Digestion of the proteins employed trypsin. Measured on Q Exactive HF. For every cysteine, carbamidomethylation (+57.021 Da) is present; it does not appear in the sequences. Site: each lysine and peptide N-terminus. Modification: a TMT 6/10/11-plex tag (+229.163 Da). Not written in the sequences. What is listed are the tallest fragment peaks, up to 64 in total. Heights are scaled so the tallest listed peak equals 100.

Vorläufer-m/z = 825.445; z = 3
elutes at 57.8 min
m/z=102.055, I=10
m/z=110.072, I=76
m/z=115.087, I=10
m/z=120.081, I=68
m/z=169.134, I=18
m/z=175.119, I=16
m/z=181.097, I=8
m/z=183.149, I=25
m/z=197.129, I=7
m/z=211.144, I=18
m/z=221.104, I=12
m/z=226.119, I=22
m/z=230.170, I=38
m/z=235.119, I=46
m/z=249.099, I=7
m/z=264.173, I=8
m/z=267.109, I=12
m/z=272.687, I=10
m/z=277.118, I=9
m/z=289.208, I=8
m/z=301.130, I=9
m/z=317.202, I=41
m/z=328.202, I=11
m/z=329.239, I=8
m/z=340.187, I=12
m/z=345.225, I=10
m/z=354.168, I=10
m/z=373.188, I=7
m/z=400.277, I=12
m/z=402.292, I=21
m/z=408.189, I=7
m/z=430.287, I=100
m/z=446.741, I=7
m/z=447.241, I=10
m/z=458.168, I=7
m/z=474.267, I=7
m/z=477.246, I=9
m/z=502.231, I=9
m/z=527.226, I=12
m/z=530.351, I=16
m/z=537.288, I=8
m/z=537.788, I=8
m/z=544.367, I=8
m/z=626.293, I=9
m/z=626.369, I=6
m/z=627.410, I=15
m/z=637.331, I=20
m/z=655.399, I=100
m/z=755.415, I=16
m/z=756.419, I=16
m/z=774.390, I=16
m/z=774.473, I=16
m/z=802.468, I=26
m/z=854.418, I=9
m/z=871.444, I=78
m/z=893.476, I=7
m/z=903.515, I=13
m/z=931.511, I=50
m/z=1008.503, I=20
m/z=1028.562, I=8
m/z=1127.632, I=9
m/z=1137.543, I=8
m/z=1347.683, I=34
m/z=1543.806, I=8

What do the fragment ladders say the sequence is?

A neutral mass of 2473.313 Da follows from the precursor at m/z 825.445 with charge 3+.

y ladder, starting at 19.018 for water plus a proton, read from the C-terminus:
y1 175.119: +156.101 = R
y3 345.225: +170.106 = perhaps A + V, or G + L/I (order unknown)
y4 474.267: +129.042 = E
y5 637.331: +163.064 = Y
y6 774.390: +137.059 = H
y7 871.444: +97.054 = P
y8 1008.503: +137.059 = H
y9 1137.543: +129.040 = E
y11 1347.683: +210.140 = perhaps L/I + P (order unknown)
y13 1543.806: +196.123 = perhaps P + V (order unknown)
Step from the last y ion to MH+: 930.51 = a gap (residues unknown)

The b ladder begins at 1.007 (a proton) and is read from the N-terminus:
b1 317.202: +316.195 = S with the terminal +229.16
b2 430.287: +113.085 = L/I
b4 655.399: +225.112 = perhaps P + Q (order unknown)
b5 802.468: +147.069 = F
b6 931.511: +129.043 = E
b7 1028.562: +97.051 = P
b8 1127.632: +99.070 = V

What the steps support is SL(225.112 Da)FEPV(210.140 Da)EHPHYE(170.106 Da)R; they leave the rest open. Leu and Ile weigh the same, so both are written L.

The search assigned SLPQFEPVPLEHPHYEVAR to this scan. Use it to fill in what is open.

225.112 Da is PQ, whose residues add up to 225.111.
210.140 Da is PL, whose residues add up to 210.137.
170.106 Da is VA, whose residues add up to 170.106.
Its calculated mass is 2473.296 Da, and the precursor gives 2473.313.

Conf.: high
Fragment matches: 655.399 b4 | 430.287 b2 | 871.444 y7 | 110.072 imm H | 120.081 imm F | 931.511 b6 | 235.119 int HP | 317.202 b1 | 230.170 whole tag | 1347.683 y11 | 802.468 b5 | 183.149 int LP-CO | 226.119 int PQ | 402.292 a2 | 1008.503 y8 | 637.331 y5 | 169.134 int PV-CO | 211.144 int LP | 175.119 y1 | 774.390 y6 | 774.473 a5 | 903.515 a6 | 340.187 int PLE | 527.226 int PHYE | 267.109 int EH | 328.202 y3-NH3 | 102.055 imm E | 345.225 y3 | 502.231 int PQFE | 277.118 int FE | 1127.632 b8 | 626.293 int PHYEV | 477.246 int PLEH | 301.130 int HY | 854.418 y7-NH3 | 289.208 a1 | 1137.543 y9 | 1028.562 b7 | 1543.806 y13 | 249.099 int EH-H2O | 197.129 int PV | 373.188 int PQF | 474.267 y4